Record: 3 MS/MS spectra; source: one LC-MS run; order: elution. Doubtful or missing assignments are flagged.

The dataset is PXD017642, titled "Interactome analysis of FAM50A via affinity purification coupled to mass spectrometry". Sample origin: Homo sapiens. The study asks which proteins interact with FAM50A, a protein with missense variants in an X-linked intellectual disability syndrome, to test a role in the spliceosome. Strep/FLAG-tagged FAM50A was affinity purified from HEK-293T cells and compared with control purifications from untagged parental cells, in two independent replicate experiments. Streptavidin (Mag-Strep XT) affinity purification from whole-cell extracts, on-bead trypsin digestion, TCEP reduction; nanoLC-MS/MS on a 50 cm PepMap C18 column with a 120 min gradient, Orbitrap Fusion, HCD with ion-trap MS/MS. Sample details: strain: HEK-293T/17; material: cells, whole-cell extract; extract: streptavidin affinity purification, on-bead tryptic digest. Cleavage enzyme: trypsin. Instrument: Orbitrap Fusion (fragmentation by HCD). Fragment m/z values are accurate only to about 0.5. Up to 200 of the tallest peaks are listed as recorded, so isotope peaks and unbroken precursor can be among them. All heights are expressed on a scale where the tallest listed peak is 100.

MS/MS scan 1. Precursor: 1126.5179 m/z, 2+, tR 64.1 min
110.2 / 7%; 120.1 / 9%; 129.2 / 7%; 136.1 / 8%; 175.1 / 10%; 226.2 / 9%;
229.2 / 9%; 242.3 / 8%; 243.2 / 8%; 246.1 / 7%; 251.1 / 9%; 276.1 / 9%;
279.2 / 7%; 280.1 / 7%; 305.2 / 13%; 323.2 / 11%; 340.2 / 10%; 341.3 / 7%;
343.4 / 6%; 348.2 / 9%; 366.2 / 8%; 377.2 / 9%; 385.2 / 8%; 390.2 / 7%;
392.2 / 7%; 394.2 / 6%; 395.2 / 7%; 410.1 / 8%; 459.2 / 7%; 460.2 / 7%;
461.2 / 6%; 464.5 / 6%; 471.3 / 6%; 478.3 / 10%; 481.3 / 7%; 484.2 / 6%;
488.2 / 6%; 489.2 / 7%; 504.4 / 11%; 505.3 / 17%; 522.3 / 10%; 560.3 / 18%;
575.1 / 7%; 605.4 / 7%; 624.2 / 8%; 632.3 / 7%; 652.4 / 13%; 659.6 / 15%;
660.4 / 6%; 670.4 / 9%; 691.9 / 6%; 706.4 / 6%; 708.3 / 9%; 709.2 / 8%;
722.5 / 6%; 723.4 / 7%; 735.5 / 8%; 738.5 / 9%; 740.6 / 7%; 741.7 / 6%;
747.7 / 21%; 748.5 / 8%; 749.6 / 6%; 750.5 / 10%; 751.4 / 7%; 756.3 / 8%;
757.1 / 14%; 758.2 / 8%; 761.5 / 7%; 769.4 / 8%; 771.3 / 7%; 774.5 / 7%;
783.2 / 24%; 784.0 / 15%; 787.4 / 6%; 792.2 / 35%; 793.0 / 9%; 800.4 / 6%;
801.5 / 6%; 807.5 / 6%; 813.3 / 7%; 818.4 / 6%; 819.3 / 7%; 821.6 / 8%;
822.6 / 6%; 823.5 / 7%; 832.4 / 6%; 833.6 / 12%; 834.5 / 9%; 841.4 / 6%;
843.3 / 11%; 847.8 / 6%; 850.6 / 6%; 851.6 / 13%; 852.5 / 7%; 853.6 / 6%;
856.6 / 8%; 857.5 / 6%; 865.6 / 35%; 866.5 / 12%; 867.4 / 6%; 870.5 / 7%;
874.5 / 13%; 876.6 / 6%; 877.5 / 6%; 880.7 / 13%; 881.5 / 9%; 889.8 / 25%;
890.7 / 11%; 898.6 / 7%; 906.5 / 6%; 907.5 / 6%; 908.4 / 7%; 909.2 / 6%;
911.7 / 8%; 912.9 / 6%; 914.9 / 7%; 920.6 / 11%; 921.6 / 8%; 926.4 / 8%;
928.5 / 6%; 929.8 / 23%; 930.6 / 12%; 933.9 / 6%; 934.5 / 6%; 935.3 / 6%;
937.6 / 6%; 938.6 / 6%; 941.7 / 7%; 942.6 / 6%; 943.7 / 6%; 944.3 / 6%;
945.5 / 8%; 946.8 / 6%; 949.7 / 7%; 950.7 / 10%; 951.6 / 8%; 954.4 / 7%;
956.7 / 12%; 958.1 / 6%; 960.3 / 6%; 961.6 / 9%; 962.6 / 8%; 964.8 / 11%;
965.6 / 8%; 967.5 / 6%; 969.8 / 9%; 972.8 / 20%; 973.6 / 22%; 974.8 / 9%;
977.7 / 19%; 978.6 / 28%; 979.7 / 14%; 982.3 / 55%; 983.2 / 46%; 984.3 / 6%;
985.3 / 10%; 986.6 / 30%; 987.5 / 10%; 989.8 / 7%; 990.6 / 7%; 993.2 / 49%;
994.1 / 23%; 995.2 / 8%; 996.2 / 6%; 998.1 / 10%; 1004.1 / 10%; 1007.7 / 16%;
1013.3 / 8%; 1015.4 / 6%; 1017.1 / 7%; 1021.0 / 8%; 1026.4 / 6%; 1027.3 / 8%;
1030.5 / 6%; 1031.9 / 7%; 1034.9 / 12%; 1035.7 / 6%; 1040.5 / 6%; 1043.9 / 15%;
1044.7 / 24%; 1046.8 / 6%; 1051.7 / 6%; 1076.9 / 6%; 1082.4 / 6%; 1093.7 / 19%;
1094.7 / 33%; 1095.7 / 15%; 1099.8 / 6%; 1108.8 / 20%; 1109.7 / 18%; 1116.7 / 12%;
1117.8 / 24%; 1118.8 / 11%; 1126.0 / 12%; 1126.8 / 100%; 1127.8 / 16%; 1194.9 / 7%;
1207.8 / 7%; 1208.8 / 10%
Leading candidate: KLNQEHDIDTSETAFQNNF with an M+1 precursor, good
Explained peaks: [(110.2, "H immonium"), (120.1, "F immonium"), (242.3, "b2"), (394.2, "y3"), (522.3, "y4"), (740.6, "y6"), (750.5, "b6"), (792.2, "b14(2+)"), (841.4, "y7"), (865.6, "b7"), (866.5, "b7 isotope"), (929.8, "b16(2+)"), (950.7, "a8"), (961.6, "b8-NH3"), (978.6, "b8"), (979.7, "b8 isotope"), (986.6, "b17(2+)"), (1093.7, "b9")]

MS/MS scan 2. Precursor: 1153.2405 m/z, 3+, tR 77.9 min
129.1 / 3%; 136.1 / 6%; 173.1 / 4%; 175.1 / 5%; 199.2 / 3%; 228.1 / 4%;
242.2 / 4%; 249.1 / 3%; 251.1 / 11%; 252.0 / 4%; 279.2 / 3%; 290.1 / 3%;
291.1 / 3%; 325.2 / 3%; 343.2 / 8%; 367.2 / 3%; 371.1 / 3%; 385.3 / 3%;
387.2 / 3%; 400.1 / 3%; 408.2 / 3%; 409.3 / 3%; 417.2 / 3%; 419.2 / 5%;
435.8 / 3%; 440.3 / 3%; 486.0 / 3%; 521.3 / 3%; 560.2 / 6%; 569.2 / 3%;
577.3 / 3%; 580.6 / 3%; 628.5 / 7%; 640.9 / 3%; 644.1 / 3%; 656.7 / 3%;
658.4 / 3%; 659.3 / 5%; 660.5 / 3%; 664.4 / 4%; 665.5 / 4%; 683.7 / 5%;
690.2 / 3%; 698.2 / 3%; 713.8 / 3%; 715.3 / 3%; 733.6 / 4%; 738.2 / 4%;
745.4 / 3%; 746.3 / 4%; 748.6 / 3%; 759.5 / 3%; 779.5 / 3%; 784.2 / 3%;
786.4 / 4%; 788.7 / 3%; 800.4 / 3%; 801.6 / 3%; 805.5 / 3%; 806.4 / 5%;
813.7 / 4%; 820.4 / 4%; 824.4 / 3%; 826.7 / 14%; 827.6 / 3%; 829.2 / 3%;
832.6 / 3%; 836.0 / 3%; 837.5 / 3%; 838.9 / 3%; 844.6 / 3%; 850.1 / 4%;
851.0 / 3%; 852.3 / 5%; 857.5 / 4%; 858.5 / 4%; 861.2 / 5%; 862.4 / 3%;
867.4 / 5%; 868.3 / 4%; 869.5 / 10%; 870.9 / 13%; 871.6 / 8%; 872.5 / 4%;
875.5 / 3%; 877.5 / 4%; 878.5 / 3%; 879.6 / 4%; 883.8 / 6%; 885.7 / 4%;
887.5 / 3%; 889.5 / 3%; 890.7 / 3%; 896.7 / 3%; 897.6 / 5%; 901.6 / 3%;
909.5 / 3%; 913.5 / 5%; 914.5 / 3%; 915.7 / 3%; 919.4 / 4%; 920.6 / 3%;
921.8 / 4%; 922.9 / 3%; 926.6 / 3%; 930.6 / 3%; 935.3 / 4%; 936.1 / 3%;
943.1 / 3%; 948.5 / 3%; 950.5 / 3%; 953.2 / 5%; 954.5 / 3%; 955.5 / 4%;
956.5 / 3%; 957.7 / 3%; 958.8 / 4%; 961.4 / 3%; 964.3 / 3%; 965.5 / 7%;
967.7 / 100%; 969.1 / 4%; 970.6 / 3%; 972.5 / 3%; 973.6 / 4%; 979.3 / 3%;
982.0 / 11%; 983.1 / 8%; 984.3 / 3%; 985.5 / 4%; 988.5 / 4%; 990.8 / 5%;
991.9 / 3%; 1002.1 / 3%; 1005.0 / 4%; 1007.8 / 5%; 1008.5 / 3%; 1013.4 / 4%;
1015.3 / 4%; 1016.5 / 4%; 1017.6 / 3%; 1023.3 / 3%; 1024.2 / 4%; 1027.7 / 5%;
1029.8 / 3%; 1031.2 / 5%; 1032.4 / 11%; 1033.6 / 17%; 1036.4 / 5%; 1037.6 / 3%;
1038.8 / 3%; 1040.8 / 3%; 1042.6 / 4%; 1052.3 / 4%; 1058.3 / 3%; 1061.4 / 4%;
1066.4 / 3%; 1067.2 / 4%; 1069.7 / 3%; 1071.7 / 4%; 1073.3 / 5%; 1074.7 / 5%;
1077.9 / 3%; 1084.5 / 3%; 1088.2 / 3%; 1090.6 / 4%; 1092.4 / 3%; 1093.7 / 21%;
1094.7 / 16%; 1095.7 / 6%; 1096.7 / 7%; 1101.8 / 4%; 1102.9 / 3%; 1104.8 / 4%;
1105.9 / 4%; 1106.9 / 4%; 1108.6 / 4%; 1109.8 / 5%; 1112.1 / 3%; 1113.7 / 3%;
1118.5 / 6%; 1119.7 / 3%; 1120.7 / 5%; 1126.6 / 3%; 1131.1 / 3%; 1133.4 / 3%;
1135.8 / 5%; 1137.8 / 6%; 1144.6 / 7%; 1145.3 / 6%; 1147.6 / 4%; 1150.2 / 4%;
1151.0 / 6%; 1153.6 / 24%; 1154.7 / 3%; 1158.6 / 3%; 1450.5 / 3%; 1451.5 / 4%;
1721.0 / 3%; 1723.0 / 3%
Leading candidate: TASTPTPPQTGGGLEPQAN[Deamidated]GETPQVAVIVRPDDR, speculative
Explained peaks: [(173.1, "b2"), (175.1, "y1"), (290.1, "y2"), (658.4, "y5"), (826.7, "y15(2+)"), (870.9, "y7"), (1032.4, "y19(2+)"), (1033.6, "y30(3+)")]

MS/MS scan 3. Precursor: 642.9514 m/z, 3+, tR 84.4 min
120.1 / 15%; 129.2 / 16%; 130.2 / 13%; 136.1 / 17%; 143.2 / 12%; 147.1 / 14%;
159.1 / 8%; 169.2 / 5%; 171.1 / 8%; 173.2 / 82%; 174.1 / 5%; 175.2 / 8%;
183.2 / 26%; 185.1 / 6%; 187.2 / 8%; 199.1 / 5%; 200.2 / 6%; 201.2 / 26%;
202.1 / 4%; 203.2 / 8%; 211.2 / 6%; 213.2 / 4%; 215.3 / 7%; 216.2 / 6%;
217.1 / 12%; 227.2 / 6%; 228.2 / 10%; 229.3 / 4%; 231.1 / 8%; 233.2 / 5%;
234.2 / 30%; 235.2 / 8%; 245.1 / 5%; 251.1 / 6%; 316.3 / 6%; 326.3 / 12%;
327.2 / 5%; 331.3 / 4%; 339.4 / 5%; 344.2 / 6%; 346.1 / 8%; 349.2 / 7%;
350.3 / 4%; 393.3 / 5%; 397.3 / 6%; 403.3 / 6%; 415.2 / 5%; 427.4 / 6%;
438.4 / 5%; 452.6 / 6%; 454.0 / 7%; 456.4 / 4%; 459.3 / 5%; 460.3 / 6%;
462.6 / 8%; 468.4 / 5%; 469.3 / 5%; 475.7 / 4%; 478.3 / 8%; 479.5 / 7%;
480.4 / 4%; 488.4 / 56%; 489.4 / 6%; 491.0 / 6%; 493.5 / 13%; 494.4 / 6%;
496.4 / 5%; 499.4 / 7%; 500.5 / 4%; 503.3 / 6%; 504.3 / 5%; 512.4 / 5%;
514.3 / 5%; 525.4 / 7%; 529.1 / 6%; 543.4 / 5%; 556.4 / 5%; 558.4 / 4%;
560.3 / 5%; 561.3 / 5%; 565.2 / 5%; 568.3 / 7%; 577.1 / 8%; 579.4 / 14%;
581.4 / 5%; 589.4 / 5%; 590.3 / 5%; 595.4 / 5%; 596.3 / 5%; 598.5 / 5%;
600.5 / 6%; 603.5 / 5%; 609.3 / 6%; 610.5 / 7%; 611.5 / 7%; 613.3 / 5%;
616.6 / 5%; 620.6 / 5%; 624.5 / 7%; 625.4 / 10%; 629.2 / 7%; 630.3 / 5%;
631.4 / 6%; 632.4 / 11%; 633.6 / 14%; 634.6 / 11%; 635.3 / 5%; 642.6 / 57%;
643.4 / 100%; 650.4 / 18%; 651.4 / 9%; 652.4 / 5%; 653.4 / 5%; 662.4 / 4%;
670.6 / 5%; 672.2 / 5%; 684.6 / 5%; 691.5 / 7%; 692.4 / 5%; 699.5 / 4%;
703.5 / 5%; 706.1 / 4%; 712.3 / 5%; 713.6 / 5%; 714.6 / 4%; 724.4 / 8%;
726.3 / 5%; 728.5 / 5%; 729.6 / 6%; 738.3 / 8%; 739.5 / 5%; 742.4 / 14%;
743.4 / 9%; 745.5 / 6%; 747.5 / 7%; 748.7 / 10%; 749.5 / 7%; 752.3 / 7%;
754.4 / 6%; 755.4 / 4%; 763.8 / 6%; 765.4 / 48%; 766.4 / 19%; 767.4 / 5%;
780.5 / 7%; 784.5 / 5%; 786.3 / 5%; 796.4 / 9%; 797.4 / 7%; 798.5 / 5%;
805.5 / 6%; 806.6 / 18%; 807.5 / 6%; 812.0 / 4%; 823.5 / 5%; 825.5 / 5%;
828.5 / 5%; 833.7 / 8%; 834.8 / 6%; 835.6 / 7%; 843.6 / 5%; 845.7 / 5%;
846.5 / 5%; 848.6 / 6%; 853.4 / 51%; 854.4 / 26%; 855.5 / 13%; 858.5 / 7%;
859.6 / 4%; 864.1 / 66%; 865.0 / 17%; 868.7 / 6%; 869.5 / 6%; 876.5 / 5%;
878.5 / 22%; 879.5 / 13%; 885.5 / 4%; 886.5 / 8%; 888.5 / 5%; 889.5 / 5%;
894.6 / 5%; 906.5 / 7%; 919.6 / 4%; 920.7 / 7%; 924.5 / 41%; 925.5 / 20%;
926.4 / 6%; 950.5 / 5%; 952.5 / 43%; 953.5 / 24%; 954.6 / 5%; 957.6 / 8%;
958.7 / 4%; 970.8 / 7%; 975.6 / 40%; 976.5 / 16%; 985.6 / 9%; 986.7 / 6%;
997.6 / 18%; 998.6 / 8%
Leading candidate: SLDDDLDGVPLDATEDSK and a sodium ion in place of a proton (+21.982 Da), position not fixed by the fragments, good
Explained peaks: [(129.2, "y1-H2O"), (147.1, "y1"), (173.2, "a2"), (183.2, "b2-H2O"), (201.2, "b2"), (234.2, "y2"), (316.3, "b3"), (349.2, "y3"), (478.3, "y4"), (488.4, "y9(2+)"), (525.4, "b10(2+)"), (579.4, "y5"), (632.4, "y6-H2O"), (650.4, "y6"), (651.4, "y6 isotope"), (691.5, "y13(2+)"), (765.4, "y7"), (766.4, "y7 isotope"), (796.4, "b7"), (806.6, "y15(2+)"), (853.4, "b8"), (854.4, "b8 isotope"), (864.1, "y16(2+)"), (878.5, "y8"), (879.5, "y8 isotope"), (920.7, "y17(2+)"), (952.5, "b9"), (953.5, "b9 isotope"), (975.6, "y9"), (976.5, "y9 isotope")]